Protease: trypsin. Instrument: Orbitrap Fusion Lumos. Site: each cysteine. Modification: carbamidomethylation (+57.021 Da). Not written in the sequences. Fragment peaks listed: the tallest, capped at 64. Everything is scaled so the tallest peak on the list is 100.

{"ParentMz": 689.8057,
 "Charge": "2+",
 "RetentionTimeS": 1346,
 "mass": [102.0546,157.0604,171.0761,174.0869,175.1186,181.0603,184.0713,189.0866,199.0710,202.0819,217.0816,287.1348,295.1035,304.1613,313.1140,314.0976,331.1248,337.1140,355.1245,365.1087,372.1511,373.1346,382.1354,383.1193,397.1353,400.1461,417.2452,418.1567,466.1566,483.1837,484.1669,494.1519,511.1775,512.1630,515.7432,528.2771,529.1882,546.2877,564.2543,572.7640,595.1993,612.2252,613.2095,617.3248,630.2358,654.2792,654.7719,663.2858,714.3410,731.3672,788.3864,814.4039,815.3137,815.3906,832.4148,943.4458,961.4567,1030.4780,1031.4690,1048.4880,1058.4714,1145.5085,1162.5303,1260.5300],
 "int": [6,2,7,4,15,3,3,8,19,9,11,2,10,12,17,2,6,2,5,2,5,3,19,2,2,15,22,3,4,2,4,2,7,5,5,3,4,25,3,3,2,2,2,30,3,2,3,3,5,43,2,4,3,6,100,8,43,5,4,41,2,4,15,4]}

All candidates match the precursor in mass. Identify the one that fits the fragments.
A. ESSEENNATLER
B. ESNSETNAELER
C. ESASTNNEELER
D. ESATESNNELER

B
Matched fragment ions of the b and y series: 5 for A, 13 for B, 6 for C and 6 for D.

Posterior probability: 99%
Ions assigned: 102.0546 -> a1; 174.0869 -> internal SN-CO; 175.1186 -> y1; 184.0713 -> internal SN-H2O; 189.0866 -> a2; 199.0710 -> b2-H2O; 202.0819 -> internal SN; 217.0816 -> b2; 287.1348 -> y2-NH3; 304.1613 -> y2; 313.1140 -> b3-H2O; 314.0976 -> b3-NH3; 331.1248 -> b3; 400.1461 -> b4-H2O; 417.2452 -> y3; 418.1567 -> b4; 515.7432 -> y9-H2O++; 528.2771 -> y4-H2O; 529.1882 -> b5-H2O; 546.2877 -> y4; 572.7640 -> y10-H2O++; 617.3248 -> y5; 630.2358 -> b6-H2O; 714.3410 -> y6-NH3; 731.3672 -> y6; 814.4039 -> y7-H2O; 815.3137 -> b8-H2O; 815.3906 -> y7-NH3; 832.4148 -> y7; 943.4458 -> y8-H2O; 961.4567 -> y8; 1030.4780 -> y9-H2O; 1031.4690 -> y9-NH3; 1048.4880 -> y9; 1145.5085 -> y10-NH3; 1162.5303 -> y10